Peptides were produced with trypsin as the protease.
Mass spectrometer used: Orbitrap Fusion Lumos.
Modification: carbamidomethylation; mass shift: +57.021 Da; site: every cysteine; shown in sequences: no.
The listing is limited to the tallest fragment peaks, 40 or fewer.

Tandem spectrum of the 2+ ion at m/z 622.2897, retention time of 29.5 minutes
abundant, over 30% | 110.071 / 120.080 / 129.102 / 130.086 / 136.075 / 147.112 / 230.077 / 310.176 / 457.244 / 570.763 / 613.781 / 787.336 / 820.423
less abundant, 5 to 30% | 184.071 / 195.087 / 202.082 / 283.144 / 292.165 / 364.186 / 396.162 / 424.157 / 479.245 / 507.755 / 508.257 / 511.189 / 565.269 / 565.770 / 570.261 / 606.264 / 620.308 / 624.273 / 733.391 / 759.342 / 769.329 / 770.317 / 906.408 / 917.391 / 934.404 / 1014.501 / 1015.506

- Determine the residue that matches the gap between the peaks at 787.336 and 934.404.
  Spacing 147.068 -> phenylalanine (F), residue mass 147.068.

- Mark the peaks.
  y1 = 147.112, y2 = 310.176, y3 = 457.244, y4 = 620.308, y5 = 733.391, y6 = 820.423, y7^2 = 479.245, y8 = 1014.501, y8^2 = 507.755, y9^2 = 565.269, b2 = 230.077, b4 = 424.157, b5 = 511.189, b6 = 624.273, b7 = 787.336, b8 = 934.404, y1-18 = 129.102, y1-17 = 130.086, y2-18 = 292.165, b6-18 = 606.264, b7-18 = 769.329, b7-17 = 770.317, a2 = 202.082, a4 = 396.162, a7 = 759.342, a8 = 906.408, p-17^2 = 613.781, internal-GH = 195.087, internal-SLY = 364.186, H immonium = 110.071, F immonium = 120.080, Y immonium = 136.075, y8^2 M+1 = 508.257, y8 M+1 = 1015.506

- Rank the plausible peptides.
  {"NDGHSLYFYK": 0.99}

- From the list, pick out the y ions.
  y1, y2, y3, y4, y5, y6, y7, y8 and y9.

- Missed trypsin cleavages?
  The peptide contains none.